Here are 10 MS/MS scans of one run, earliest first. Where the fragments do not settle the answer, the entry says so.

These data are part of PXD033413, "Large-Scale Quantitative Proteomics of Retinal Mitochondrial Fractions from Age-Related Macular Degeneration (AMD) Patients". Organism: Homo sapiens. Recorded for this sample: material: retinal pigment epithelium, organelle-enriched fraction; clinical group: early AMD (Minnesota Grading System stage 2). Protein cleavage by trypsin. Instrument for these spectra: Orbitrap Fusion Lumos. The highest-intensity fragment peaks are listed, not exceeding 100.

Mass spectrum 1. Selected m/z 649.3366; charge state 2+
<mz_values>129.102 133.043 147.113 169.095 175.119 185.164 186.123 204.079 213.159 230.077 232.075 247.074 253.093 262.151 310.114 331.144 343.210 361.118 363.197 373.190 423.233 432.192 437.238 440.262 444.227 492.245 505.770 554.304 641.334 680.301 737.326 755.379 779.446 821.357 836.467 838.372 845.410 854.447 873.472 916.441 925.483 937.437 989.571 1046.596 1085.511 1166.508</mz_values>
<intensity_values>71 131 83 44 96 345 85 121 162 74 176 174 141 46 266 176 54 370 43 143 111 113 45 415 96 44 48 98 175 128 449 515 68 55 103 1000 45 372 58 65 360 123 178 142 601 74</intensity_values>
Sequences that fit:
  LVC(cam)AVNSNPPAR - almost certain, 99%
Matched intensity: 51%; Organism: Homo sapiens; Observed mass: 1296.659 Da
Fragment ions: immonium C(cam) 133.043, PA internal 169.095, y1 175.119, a2 185.164, C(cam)A-CO internal 204.079, b2 213.159, C(cam)A internal 232.075, VC(cam)A internal 331.144, y3 343.210, b3 373.190, y4-NH3 423.233, y4 440.262, b4 444.227, y5 554.304, y6 641.334, y7 755.379, y8 854.447, y9 925.483, y10 1085.511
Likely also present: MDNVTGGMETSR, charge 2, m/z 649.28; its peaks: b2 247.074, y2 262.151, b3 361.118, y3 363.197, y6 680.301, y7 737.326, y8 838.372, y9 937.437, y11 1166.508

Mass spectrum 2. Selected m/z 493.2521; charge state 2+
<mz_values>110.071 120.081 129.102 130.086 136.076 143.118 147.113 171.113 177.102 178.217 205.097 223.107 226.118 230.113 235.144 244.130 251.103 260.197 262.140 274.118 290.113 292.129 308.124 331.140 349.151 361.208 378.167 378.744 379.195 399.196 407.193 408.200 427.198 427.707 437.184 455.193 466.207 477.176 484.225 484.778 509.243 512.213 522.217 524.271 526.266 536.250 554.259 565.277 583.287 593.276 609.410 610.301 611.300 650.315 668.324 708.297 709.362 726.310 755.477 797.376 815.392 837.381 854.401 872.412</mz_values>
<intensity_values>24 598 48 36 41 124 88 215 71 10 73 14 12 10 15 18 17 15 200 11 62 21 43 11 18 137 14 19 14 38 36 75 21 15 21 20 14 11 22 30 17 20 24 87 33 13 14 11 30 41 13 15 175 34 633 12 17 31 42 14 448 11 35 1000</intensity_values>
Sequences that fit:
  LGFGSYVDK - almost certain, 99%
Matched intensity: 88%; Organism: Homo sapiens; Observed mass: 984.490 Da
Fragment ions: immonium F 120.081, y1-H2O 129.102, y1-NH3 130.086, immonium Y 136.076, a2 143.118, y1 147.113, b2 171.113, GF-CO internal 177.102, GF internal 205.097, SY-CO internal 223.107, y2-H2O 244.130, SY internal 251.103, y2 262.140, FGS-H2O internal 274.118, GSY-H2O internal 290.113, FGS internal 292.129, GSY internal 308.124, GFGS internal 349.151, y3 361.208, YVD internal 378.167, y7-H2O²⁺ 399.196, GSYV internal 407.193, y7²⁺ 408.200, y8-H2O²⁺ 427.707, FGSY internal 455.193, y4 524.271, y5 611.300, y6-H2O 650.315, y6 668.324, y7-H2O 797.376, y7 815.392, y8-H2O 854.401, y8 872.412

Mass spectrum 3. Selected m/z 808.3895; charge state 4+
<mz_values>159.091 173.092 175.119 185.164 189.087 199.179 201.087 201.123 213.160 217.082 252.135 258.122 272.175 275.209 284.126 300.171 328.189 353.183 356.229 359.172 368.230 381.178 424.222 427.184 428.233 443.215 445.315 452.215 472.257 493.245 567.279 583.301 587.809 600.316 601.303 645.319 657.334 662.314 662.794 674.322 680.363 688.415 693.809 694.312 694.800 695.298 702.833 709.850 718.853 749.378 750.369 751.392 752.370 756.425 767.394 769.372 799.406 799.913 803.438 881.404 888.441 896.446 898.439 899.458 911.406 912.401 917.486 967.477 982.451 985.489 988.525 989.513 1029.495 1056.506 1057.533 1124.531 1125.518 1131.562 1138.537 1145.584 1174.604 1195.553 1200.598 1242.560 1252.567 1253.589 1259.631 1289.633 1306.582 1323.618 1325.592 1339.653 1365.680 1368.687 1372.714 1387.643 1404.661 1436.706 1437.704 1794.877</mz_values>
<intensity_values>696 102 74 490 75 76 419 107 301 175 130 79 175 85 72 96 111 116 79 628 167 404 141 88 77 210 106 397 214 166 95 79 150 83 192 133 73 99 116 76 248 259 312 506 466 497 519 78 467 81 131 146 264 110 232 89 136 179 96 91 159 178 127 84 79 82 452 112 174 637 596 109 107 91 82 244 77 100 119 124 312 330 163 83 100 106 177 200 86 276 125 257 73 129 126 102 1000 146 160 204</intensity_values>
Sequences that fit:
  TAWLQGGVAC(cam)RPAPEEAPPGEAPPKEDLSEA - highly likely, 90%
Matched intensity: 33%; Organism: Homo sapiens; Observed mass: 3229.529 Da
Fragment ions: immonium W 159.091, b2 173.092, y2-H2O 201.087, PPG internal 252.135, PGE internal 284.126, b3 359.172, PPGE internal 381.178, APEE internal 427.184, WLQ internal 428.233, PPGEA internal 452.215, b4 472.257, y9²⁺ 493.245, PPKED internal 567.279, b5 600.316, b6 657.334, PPKEDL internal 680.363, y14-H2O²⁺ 709.850, y14²⁺ 718.853, y8 888.441, y9-H2O 967.477, y9 985.489, y10 1056.506, b11 1200.598, y12 1242.560, y13 1339.653, b13 1368.687, y14 1436.706, y14 isotope 1437.704, b17 1794.877
Likely also present: IVDDWANDGWGLKK, charge 2, m/z 808.91; its peaks: b2 213.160, y2 275.209, b3 328.189, b4 443.215, y4 445.315, y6 688.415, y7 803.438, y8 917.486, y9 988.525, y10 1174.604, y11 1289.633, y12 1404.661

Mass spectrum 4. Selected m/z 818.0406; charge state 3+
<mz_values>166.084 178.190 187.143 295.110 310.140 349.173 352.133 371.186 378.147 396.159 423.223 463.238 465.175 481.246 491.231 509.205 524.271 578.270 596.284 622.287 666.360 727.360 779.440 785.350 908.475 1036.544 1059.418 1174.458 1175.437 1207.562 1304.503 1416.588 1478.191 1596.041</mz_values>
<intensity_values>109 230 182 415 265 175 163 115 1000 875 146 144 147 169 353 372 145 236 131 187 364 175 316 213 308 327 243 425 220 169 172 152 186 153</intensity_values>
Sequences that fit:
  GLHSLSALEQLEDGGC(cam)YLC(cam)SDK - highly likely, 90%
Matched intensity: 36%; Organism: Homo sapiens; Observed mass: 2451.100 Da
Fragment ions: y3-H2O²⁺ 166.084, y3 349.173, y4 509.205, y5 622.287, b7 666.360, b8 779.440, y6 785.350, b9 908.475, b10 1036.544, y9 1059.418, y10 1174.458, y12 1416.588

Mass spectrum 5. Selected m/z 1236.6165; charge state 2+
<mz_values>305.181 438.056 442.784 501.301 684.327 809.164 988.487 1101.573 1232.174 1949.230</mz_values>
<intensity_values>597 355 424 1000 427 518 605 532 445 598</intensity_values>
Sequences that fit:
  SSVSHSVLSEMQVIEQETPVSAK - about even, 60%
  something unlisted - about even, 40%
Observed mass: 2471.218 Da
Fragment ions: y3 305.181, y5 501.301, b7 684.327, y9 988.487, y10 1101.573

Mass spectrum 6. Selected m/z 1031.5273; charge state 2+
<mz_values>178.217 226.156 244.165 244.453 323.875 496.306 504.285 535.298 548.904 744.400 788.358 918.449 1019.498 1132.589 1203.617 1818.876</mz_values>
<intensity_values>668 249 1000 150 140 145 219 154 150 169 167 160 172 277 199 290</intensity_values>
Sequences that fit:
  KFLDGDELTLADC(cam)NLLPK - highly likely, 90%
Matched intensity: 62%; Observed mass: 2061.040 Da
Fragment ions: y2 244.165, b4 504.285, y6 744.400, b14-NH3²⁺ 788.358, b8 918.449, b9 1019.498, b10 1132.589, b11 1203.617, b16 1818.876

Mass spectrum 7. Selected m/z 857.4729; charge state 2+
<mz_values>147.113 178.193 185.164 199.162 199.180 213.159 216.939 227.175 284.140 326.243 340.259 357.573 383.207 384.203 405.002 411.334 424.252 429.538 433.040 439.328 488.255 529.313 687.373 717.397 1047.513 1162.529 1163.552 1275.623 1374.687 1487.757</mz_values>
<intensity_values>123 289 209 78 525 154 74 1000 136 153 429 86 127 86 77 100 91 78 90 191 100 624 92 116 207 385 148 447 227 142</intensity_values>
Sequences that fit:
  LIIVLDSENSTPWVK - almost certain, 99%
Matched intensity: 80%; Organism: Homo sapiens; Observed mass: 1712.931 Da
Fragment ions: y1 147.113, IV-CO internal 185.164, a2 199.180, IV internal 213.159, b2 227.175, PW internal 284.140, IIV internal 326.243, b3 340.259, PWV internal 383.207, a4 411.334, b4 439.328, y4 529.313, y6 717.397, y9 1047.513, y10 1162.529, y11 1275.623, y12 1374.687, y13 1487.757

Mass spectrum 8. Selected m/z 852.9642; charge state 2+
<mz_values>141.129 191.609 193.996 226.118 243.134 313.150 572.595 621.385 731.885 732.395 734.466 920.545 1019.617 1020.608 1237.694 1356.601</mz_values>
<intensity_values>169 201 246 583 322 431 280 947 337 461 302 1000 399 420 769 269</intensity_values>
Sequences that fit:
  LEPQSMVWLPVLHR - highly likely, 90%
Matched intensity: 67%; Observed mass: 1703.914 Da
Fragment ions: PQ internal 226.118, b2 243.134, PQS internal 313.150, y5 621.385, y6 734.466, y7 920.545, y8 1019.617, y10 1237.694

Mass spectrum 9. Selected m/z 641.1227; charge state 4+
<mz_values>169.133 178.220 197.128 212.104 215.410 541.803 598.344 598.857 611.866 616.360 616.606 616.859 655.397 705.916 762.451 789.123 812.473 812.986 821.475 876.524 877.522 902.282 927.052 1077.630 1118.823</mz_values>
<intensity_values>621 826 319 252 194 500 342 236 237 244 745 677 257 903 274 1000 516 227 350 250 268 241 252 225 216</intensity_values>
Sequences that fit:
  VPPNSTLTKTLTLLPLLANNRER - highly likely, 90%
Matched intensity: 48%; Organism: Homo sapiens; Observed mass: 2560.462 Da
Fragment ions: a2 169.133, b2 197.128, PN internal 212.104, y9²⁺ 541.803, y10²⁺ 598.344, y22⁴⁺ 616.360, y21³⁺ 789.123, y14²⁺ 812.473, y22³⁺ 821.475, y15²⁺ 876.524, y16²⁺ 927.052, y19²⁺ 1077.630

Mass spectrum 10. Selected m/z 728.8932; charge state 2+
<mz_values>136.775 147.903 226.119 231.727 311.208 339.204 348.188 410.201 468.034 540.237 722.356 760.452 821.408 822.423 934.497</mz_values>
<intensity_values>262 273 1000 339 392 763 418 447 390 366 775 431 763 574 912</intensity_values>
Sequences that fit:
  (ac)-AAPGALLVMGVSGSGK - highly likely, 90%
Matched intensity: 53%; Organism: Homo sapiens; Observed mass: 1455.772 Da
Fragment ions: APG internal 226.119, y4 348.188, b5 410.201, y8 722.356, y9 821.408, y10 934.497